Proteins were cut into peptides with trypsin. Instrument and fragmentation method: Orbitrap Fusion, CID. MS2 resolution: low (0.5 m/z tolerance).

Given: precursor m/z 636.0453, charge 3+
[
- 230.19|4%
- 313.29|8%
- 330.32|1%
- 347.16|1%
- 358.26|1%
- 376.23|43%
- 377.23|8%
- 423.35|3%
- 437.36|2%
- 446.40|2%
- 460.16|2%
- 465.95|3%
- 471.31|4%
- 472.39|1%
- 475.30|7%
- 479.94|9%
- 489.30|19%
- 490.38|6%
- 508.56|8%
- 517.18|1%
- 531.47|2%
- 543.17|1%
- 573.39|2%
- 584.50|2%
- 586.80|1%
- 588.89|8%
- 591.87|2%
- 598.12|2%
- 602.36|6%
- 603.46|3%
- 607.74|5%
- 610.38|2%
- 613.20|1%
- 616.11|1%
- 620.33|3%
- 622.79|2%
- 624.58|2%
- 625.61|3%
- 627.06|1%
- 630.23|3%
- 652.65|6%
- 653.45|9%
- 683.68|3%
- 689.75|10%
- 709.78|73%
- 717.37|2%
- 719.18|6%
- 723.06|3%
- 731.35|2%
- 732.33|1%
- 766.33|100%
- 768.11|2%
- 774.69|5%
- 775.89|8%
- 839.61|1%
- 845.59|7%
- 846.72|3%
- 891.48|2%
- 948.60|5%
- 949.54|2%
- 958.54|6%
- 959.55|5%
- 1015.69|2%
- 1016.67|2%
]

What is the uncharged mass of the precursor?
The neutral mass is 1905.114 Da, from (m/z − 1.00728) × 3.

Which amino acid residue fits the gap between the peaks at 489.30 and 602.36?
Taking the difference yields 113.06, in agreement with leucine or isoleucine (L/I), residue mass 113.08.

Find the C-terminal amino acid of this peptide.
Lysine, K.

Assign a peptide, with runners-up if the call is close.
(+229.16)-FLVGAGAIGC(+57.02)ELLK(+229.16) (very strong, 99%)

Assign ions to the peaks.
b13 2+ = 766.33; b12 2+ = 709.78; y1 = 376.23; y2 = 489.30; b8 2+ = 479.94; b9 2+ = 508.56; b7 = 845.59; b8 = 958.54; y3 = 602.36; y6 = 948.60; b7 2+ = 423.35; b7 iso1 = 846.72; b5 = 717.37; y6 iso1 = 949.54; y5 = 891.48; y3-H2O = 584.50; y7 2+ = 531.47

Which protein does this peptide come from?
Ubiquitin-like modifier-activating enzyme 1 (UBA1, P22314), residues 472 to 485.

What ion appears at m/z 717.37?
That peak, m/z 717.37, is b5: the first 5 residues (FLVGA), charge 1+.